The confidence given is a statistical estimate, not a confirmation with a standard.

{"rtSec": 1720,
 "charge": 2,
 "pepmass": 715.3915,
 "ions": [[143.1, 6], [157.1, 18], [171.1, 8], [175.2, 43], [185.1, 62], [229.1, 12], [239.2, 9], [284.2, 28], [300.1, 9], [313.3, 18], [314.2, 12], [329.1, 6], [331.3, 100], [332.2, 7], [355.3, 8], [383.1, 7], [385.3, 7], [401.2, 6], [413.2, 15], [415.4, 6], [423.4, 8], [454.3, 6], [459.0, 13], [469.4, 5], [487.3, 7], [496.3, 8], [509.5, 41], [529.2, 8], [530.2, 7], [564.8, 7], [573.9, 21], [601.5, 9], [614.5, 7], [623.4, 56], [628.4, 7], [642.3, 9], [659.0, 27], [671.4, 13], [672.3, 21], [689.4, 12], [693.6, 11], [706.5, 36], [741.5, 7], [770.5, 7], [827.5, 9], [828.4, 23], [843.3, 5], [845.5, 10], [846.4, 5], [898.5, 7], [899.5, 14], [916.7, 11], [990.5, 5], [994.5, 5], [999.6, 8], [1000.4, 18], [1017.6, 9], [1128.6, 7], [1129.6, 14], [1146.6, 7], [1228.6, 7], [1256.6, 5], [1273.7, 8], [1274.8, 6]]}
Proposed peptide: IAVETAGVAATDRR
ID confidence: confident
Other possibilities: -
Mods: none
Molecular formula: C59H104N20O21
Precursor error: -0.0 ppm
Intensity explained: 78%
Bond coverage: 10 of 13
From protein: Putative S-adenosyl-L-methionine-dependent methyltransferase MSMEG_0095/MSMEI_0092 (MSMEG_0095, A0QNM2)
Order not shown by the fragments: A9-D12
Assignments:
mz,ion
157.1,a2+ or y1-H2O+
175.2,y1+
185.1,b2+
284.2,b3+
313.3,y2-H2O+
331.3,y2+
385.3,a4+
413.2,b4+
423.4,y8++
459.0,y9++
496.3,b5-H2O+
509.5,y10++
529.2,y4-H2O+
573.9,y11++
623.4,y12++
628.4,b13++
642.3,b7+
659.0,y13++
671.4,y6-H2O+
672.3,y6-NH3+
689.4,y6+
706.5,p-H2O++
741.5,b8+
770.5,y7-H2O+
827.5,y8-H2O+
828.4,y8-NH3+
845.5,y8+
846.4,y8+ iso1
898.5,y9-H2O+
899.5,y9-NH3+
916.7,y9+
999.6,y10-H2O+
1017.6,y10+
1128.6,y11-H2O+
1129.6,y11-NH3+
1146.6,y11+
1228.6,y12-NH3+

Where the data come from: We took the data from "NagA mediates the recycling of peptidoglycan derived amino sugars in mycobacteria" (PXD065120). Organism: Mycolicibacterium smegmatis. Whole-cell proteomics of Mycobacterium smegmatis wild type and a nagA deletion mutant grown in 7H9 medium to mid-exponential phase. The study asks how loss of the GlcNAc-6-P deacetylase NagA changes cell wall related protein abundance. The sample: material: whole cells; medium: Middlebrook 7H9; time: mid-exponential phase (OD600 0.8); genotype: wild type. For digestion, trypsin was used. What were the spectra measured on? Orbitrap Fusion. Fragment tolerance: 0.5 m/z.